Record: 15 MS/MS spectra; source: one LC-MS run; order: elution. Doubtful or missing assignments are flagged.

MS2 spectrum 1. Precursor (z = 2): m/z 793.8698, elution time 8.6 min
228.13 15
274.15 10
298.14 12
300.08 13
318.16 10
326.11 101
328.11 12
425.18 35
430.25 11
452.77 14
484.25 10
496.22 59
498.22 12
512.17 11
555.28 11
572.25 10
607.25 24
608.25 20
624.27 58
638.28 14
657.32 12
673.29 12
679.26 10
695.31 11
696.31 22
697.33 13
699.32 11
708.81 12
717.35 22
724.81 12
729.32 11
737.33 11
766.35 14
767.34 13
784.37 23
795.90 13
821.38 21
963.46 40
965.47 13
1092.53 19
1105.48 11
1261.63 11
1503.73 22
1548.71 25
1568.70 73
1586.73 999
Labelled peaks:
326.11  y2 +C(triox)R
425.18  y3 +V
496.22  y4 +A
624.27  y5 +Q
695.31  y6 +A
766.35  y7 +A
708.81  y14++
737.33  y15++ +G
484.25  b6
555.28  b7 +A
821.38  b9 +EH
963.46  b11 +AA
1261.63  b14 +QAV
607.25  y5-NH3
1586.73  parent
Proposed peptide: LGQGGAAEHAAQAVC(triox)R (good)
Error: -1.0 ppm; Organism: Akkermansia muciniphila; Observed mass: 1585.725 Da; Order taken from the database: Q3-A6, E8-H9, C15-R16

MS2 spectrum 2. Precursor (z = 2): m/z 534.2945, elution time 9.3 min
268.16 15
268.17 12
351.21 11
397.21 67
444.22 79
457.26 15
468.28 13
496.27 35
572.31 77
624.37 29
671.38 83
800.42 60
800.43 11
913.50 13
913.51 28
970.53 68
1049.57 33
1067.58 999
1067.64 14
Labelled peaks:
444.22  y4
572.31  y5 +K
671.38  y6 +V
800.43  y7 +E
913.51  y8 +L
457.26  y8++
970.53  y9 +G
268.16  b3 +PGL
397.21  b4 +E
496.27  b5 +V
624.37  b6 +K
1067.58  parent
Proposed peptide: PGLEVKPGDR (firm)
Error: -2.5 ppm; Organism: Akkermansia muciniphila; Observed mass: 1066.574 Da; Order taken from the database: P7-R10

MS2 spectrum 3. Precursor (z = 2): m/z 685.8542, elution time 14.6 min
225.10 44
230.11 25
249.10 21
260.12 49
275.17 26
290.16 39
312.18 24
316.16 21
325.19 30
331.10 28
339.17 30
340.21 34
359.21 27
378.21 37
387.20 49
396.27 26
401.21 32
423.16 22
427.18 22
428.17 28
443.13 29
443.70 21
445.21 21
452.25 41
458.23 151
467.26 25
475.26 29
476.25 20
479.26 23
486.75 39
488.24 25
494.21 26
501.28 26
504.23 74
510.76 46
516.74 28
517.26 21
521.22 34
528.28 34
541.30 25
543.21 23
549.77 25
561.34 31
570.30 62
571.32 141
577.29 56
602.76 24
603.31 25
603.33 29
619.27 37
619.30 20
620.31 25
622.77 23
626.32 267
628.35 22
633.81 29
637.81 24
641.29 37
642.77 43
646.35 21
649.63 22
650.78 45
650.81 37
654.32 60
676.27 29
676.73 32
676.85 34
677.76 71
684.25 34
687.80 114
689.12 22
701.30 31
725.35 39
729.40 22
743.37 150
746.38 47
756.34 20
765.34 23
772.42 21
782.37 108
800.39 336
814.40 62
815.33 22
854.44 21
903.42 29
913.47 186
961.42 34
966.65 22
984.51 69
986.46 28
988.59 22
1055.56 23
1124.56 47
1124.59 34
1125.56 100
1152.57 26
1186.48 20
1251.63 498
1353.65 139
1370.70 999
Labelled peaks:
743.37  y7
800.39  y8 +G
913.47  y9 +I
984.51  y10 +A
1055.56  y11 +A
528.28  y11++
1124.56  y12 +S(-h2o)
316.16  b3 +FVS(-h2o)
387.20  b4 +A
458.23  b5 +A
571.32  b6 +I
628.35  b7 +G
854.44  b9 +PE
1125.56  b12 +AEA
725.35  y7-H2O
782.37  y8-H2O
603.31  y13-H2O++
676.85  parent-H2O++
1370.70  parent
427.18  int. PEAE
Proposed peptide: FVS(-h2o)AAIGPEAEAAR (good)
Error: -3.8 ppm; Organism: Akkermansia muciniphila; Observed mass: 1369.694 Da; Order taken from the database: F1-V2, P8-E9, A10-A12, A13-R14

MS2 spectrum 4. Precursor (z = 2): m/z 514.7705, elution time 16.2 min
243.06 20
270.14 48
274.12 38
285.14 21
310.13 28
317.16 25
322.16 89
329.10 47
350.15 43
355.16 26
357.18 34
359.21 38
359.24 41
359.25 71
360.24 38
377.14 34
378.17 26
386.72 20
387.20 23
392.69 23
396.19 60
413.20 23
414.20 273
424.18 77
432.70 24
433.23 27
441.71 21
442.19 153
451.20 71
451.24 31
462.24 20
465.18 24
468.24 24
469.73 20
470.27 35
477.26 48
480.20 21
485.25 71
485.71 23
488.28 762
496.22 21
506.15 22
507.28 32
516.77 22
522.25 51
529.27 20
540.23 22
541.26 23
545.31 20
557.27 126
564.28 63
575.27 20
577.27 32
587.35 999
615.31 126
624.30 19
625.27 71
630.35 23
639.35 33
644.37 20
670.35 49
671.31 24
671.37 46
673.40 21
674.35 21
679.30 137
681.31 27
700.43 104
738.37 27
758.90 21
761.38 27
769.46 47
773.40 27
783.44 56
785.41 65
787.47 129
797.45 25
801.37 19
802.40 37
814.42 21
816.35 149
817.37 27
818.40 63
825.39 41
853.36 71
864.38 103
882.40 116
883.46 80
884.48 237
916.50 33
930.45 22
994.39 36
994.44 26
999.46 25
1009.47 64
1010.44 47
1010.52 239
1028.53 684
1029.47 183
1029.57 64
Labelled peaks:
359.24  y3 +ALR
488.28  y4 +E
587.35  y5 +V
700.43  y6 +L
787.47  y7 +S
884.48  y8 +D(-h2o)
329.10  b4
442.19  b5 +L
541.26  b6 +V
470.27  y4-H2O
769.46  y7-H2O
424.18  b5-H2O
414.20  a5
1028.53  parent
Proposed peptide: GSD(-h2o)SLVEALR (fair) / GSDS(-h2o)LVEALR (speculative) / GS(-h2o)DSLVEALR (speculative)
Organism: Akkermansia muciniphila; Observed mass: 1027.526 Da

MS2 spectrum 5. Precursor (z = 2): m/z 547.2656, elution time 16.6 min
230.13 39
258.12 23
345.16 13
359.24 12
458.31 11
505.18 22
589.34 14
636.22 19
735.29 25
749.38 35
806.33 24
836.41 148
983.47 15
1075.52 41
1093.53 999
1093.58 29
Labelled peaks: nothing assigned
Proposed peptide: not identified
Observed mass: 1092.517 Da

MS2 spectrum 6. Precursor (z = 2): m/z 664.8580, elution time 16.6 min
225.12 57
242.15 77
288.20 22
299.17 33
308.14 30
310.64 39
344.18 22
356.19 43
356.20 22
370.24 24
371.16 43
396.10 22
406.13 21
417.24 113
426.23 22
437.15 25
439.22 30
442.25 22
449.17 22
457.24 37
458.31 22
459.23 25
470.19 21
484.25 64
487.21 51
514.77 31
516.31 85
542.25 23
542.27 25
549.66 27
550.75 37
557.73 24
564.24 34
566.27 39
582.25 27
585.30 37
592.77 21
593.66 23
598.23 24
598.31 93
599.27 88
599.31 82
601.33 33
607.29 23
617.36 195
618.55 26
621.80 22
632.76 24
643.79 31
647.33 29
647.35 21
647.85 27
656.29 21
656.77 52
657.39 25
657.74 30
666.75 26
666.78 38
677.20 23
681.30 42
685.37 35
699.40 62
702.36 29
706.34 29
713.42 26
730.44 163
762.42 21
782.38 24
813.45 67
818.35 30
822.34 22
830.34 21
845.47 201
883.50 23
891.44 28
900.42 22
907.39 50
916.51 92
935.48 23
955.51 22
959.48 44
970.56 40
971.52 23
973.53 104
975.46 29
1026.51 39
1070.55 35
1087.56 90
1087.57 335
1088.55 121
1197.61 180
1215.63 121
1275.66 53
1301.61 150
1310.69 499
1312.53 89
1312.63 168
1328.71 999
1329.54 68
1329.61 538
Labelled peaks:
417.24  y4
516.31  y5 +V
617.36  y6 +T
730.44  y7 +L
845.47  y8 +D
916.51  y9 +A
973.53  y10 +G
1087.57  y11 +N
1215.63  y12 +Q
242.15  b2 +LQ
484.25  b5 +NGA
599.27  b6 +D
713.42  y7-NH3
955.51  y10-H2O
1070.55  y11-NH3
1197.61  y12-H2O
599.31  y12-H2O++
225.12  b2-NH3
582.25  b6-NH3
1328.71  parent
371.16  int. QNGA
Proposed peptide: LQNGADLTVGNVK (firm)
Error: -6.1 ppm; Organism: Akkermansia muciniphila; Observed mass: 1327.701 Da; Order taken from the database: G10-K13

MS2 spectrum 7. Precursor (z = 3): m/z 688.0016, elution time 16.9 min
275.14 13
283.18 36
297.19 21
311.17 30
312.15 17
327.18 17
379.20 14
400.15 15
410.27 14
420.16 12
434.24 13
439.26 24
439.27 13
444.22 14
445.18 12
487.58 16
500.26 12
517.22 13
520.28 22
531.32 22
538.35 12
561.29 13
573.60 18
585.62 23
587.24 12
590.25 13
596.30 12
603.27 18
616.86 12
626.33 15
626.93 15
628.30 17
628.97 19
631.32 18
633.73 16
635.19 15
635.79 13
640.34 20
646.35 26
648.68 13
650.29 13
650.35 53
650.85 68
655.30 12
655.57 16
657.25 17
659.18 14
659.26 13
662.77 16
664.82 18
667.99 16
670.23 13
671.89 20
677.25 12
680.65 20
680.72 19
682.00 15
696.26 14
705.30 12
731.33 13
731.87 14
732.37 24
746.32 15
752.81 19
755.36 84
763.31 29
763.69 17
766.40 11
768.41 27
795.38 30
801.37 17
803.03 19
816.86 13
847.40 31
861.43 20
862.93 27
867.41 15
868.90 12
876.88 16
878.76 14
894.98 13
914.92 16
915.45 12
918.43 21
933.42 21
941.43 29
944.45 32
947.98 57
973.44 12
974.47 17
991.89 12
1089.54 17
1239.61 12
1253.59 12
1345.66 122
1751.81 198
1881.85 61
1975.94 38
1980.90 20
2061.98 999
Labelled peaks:
531.32  y4
646.35  y5 +D
861.43  y7 +SQ
1089.54  y9 +DL
650.35  y11++ +PL
867.41  y14++ +YE(-h2o)C(cam)
974.47  y16++ +TI
603.27  b5
763.31  b6 +C(cam)
973.44  b8 +PL
944.45  b16++
915.45  y15-NH3++
311.17  b3-H2O
312.15  b3-NH3
682.00  parent-H2O+++
2061.98  parent
650.85  y11++ isotope
Proposed peptide: NTIYE(-h2o)C(cam)PLDLSQDKIDR (tentative) / NT(-h2o)IYEC(cam)PLDLSQDKIDR (speculative)
Organism: Akkermansia muciniphila; Observed mass: 2060.983 Da

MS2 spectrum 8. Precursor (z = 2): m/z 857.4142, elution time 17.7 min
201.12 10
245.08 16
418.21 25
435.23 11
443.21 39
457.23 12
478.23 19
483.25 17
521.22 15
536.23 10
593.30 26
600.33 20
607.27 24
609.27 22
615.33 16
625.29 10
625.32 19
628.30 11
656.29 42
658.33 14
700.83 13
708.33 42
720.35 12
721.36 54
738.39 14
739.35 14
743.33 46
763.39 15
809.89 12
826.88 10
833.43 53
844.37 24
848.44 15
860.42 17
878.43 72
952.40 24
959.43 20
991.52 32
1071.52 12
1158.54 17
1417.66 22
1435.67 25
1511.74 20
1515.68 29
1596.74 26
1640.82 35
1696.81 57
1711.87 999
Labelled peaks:
656.29  y4
743.33  y5 +S
844.37  y6 +T
1071.52  y8 +LN
1158.54  y9 +S
1515.68  y12 +EDL
443.21  b4
1596.74  y13-H2O
625.32  b6-H2O
738.39  b7-H2O
Proposed peptide: VVEDLSLNTSYW(diox)QK (speculative)
Observed mass: 1712.814 Da

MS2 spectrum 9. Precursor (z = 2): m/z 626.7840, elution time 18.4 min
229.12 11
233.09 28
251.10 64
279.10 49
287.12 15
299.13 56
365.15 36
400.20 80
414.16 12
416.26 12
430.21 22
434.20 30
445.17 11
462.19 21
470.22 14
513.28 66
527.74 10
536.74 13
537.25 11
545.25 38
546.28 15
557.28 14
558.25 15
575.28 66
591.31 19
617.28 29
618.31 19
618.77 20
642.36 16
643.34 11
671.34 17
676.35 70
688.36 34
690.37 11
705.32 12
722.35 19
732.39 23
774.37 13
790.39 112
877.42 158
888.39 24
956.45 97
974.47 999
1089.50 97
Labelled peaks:
287.12  y2 +MH
400.20  y3 +L
513.28  y4 +L
676.35  y5 +Y
790.39  y6 +N
877.42  y7 +S
974.47  y8 +P
1089.50  y9 +D
545.25  y9++
279.10  b2 +YD
430.21  y7-H2O++
536.74  y9-NH3++
445.17  b4-H2O
251.10  a2
299.13  int. PSN
365.15  int. SNY
414.16  int. DPSN
462.19  int. PSNY
575.28  int. PSNYL
Proposed peptide: YDPSNYLLMH (firm)
Error: -4.8 ppm; Organism: Akkermansia muciniphila; Observed mass: 1251.553 Da; Order taken from the database: M9-H10

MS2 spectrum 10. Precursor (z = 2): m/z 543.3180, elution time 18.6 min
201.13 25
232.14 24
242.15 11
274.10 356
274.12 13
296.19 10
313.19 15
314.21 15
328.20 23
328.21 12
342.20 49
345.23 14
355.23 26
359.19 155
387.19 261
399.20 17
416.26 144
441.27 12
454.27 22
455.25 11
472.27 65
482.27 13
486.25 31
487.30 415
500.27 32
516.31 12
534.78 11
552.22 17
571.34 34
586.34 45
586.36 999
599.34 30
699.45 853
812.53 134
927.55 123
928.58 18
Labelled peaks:
232.14  y2 +GR
345.23  y3 +I
416.26  y4 +A
487.30  y5 +A
586.36  y6 +V
699.45  y7 +I
812.53  y8 +I
927.55  y9 +D
274.10  b3 +SAD
387.19  b4 +I
500.27  b5 +I
599.34  b6 +V
328.20  y3-NH3
482.27  b5-H2O
359.19  a4
472.27  a5
571.34  a6
313.19  int. AAIG
342.20  int. DII
355.23  int. IVAA
441.27  int. DIIV
Proposed peptide: SADIIVAAIGR (firm)
Error: -2.4 ppm; Organism: Akkermansia muciniphila; Observed mass: 1084.621 Da; Order taken from the database: S1-A2, G10-R11

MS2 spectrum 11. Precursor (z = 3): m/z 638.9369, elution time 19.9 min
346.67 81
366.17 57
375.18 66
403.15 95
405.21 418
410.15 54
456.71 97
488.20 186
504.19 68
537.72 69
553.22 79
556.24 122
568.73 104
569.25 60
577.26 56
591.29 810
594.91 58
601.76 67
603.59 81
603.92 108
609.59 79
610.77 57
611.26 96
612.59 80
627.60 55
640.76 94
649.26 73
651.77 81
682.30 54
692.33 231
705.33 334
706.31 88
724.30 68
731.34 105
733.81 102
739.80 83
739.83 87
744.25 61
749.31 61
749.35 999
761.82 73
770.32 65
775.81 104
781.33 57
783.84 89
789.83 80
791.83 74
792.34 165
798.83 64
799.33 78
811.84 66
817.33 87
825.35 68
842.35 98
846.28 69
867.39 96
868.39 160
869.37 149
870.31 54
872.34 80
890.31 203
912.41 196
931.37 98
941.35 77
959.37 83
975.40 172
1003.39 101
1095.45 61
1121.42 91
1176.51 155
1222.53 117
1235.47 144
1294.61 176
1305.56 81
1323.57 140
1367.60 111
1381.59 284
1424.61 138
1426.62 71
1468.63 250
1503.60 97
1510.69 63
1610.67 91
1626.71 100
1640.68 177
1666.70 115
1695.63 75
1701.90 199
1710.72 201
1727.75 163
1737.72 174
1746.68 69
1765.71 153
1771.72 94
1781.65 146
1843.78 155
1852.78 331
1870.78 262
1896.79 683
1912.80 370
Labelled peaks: nothing assigned
Proposed peptide: no confident match
Observed mass: 1913.789 Da

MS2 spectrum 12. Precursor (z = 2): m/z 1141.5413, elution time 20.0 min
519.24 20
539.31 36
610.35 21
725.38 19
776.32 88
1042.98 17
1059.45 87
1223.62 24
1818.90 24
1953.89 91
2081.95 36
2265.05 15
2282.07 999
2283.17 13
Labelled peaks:
519.24  y4
776.32  y6 +PC(cam)
1059.45  y8 +PW
1953.89  y17
2081.95  y19 +GA
539.31  b6
610.35  b7 +A
725.38  b8 +D
1223.62  b13
2282.07  parent
Proposed peptide: TVGAPLADGQVDVPWPC(cam)NEEK (good)
Error: -0.2 ppm; Organism: Akkermansia muciniphila; Observed mass: 2281.068 Da; Order taken from the database: T1-V2, G3-A4, P5-L6, G9-V13, P14-W15, P16-C17, N18-K21

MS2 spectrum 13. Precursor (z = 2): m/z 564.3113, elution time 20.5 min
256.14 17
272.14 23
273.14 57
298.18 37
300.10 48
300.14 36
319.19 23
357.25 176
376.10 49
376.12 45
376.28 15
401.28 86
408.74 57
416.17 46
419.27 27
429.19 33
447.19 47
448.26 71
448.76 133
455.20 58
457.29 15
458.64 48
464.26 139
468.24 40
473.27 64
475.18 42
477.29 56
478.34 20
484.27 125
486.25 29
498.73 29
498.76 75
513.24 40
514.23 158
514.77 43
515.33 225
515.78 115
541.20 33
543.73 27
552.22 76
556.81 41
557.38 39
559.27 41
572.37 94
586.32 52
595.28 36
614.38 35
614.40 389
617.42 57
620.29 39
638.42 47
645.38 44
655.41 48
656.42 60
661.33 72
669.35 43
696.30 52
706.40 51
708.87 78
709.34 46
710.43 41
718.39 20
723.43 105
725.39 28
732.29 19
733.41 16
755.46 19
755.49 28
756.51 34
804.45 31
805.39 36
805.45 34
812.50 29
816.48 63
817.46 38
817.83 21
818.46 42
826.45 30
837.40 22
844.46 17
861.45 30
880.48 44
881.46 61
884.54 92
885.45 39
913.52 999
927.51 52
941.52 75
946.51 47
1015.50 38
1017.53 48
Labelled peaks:
401.28  y3 +LLR
515.33  y4 +N
614.40  y5 +V
816.48  y6 +W(ox)
408.74  y6++
913.52  y7 +P
514.77  y8++ +D
514.23  b4
448.76  y7-NH3++
595.28  b5-H2O
709.34  b6-H2O
513.24  int. PW(ox)VN
Proposed peptide: VDPW(ox)VNLLR (fair)
Observed mass: 1126.608 Da

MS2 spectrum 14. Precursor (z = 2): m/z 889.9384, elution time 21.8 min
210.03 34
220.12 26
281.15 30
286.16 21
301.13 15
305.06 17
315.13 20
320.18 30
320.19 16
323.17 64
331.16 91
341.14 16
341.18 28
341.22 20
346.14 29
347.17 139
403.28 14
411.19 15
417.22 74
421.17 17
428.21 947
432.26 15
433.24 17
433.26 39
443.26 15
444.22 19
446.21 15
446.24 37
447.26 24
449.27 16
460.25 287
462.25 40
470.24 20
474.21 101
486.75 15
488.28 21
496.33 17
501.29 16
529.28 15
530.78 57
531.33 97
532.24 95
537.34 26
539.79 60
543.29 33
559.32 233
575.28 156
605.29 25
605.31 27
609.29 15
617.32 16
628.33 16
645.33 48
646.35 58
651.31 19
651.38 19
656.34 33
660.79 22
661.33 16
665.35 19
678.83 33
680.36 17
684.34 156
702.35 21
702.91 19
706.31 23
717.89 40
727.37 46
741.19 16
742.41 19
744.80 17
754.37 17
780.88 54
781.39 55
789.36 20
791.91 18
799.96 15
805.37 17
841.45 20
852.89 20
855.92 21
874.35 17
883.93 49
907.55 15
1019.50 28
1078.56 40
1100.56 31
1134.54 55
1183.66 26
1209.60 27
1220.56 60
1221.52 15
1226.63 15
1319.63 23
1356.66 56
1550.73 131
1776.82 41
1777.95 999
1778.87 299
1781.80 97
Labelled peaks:
417.22  y4
532.24  y5 +D
645.33  y6 +L
1220.56  y11
1319.63  y12 +V
780.88  y14++ +QL
347.17  b3 +AFQ
460.25  b4 +L
559.32  b5 +V
646.35  b6 +S
1134.54  b10
651.31  y12-H2O++
628.33  b6-H2O
531.33  a5
1778.87  parent
Proposed peptide: AFQLVSDELMLDGNAR (firm)
Error: -2.6 ppm; Organism: Akkermansia muciniphila; Observed mass: 1777.862 Da; Order taken from the database: A1-F2, D7-M10, G13-R16

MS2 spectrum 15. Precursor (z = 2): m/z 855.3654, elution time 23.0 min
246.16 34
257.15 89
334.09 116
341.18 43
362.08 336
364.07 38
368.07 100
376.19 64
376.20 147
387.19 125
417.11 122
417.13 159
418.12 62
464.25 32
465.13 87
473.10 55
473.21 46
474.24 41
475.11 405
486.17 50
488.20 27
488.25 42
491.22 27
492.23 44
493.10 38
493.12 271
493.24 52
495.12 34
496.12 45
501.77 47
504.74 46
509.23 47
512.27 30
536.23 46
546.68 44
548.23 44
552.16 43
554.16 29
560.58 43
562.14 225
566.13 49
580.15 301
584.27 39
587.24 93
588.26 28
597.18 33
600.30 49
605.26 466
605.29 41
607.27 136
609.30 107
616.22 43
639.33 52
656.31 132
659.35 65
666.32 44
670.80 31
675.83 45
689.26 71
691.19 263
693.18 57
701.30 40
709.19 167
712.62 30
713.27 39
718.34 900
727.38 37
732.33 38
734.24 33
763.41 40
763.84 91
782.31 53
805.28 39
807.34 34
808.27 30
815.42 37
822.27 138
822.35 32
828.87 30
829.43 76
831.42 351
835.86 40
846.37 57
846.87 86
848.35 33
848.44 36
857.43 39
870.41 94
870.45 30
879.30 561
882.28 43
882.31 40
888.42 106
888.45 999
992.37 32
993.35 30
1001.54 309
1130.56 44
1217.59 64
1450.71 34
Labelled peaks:
376.20  y3 +SNR
491.22  y4 +D
605.26  y5 +N
718.34  y6 +I
831.42  y7 +I
888.45  y8 +G
1001.54  y9 +L
1130.56  y10 +E
1217.59  y11 +S
609.30  y11++
362.08  b3 +C(pyrocam)MS
493.12  b4 +M
580.15  b5 +S
709.19  b6 +E
822.27  b7 +L
879.30  b8 +G
992.37  b9 +I
473.21  y4-H2O
587.24  y5-H2O
870.45  y8-H2O
600.30  y11-H2O++
666.32  y12-NH3++
475.11  b4-H2O
562.14  b5-H2O
691.19  b6-H2O
334.09  a3
552.16  a5
846.37  parent-H2O++
846.87  parent-H2O++ isotope
Proposed peptide: C(pyrocam)MSMSELGIINDSNR (fair)
Observed mass: 1708.716 Da

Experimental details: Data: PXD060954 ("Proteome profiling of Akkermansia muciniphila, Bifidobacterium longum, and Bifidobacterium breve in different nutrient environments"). The sample comes from Akkermansia muciniphila ATCC BAA-835. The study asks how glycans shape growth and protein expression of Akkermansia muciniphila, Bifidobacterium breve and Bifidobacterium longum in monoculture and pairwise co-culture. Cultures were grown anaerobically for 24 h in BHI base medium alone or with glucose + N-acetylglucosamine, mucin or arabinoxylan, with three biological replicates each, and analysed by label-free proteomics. Experimental condition: strain: ATCC BAA-835; treatment: monoculture; medium: BHI base medium; material: cell pellet; time: 24 h. Protease for the digest: trypsin. Mass spectrometer used: timsTOF Pro.